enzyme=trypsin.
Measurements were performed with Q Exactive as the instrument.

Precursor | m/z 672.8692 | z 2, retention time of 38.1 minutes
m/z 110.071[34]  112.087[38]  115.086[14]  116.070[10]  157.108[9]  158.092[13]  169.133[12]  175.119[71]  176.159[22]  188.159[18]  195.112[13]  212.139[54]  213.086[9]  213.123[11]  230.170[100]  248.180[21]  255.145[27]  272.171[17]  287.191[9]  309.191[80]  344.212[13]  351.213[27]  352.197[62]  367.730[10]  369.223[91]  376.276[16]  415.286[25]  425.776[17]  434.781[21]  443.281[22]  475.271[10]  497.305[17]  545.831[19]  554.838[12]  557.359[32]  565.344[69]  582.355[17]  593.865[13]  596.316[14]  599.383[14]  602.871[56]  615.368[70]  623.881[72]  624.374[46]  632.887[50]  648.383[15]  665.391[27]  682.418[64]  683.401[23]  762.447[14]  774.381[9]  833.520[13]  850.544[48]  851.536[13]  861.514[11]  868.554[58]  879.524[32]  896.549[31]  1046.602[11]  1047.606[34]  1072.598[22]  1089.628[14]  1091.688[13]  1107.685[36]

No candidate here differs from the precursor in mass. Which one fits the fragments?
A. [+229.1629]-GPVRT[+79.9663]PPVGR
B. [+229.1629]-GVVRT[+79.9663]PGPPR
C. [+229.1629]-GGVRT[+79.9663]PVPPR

C. The number of matched b and y ions is 2 for A, 4 for B and 8 for C.

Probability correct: 99%
Matched peaks: 112.09 = R-NH3 immonium, 157.11 = y1-H2O, 158.09 = y1-NH3, 175.12 = y1, 230.17 = cleaved tag, 255.15 = y2-NH3, 272.17 = y2, 287.19 = b1, 344.21 = b2, 351.21 = y3-H2O, 352.20 = y3-NH3, 369.22 = y3, 415.29 = a3, 443.28 = b3, 565.34 = y5, 582.36 = b4-NH3, 599.38 = b4, 623.88 = precursor-H3PO4++, 648.38 = y6-H3PO4, 682.42 = b5-H3PO4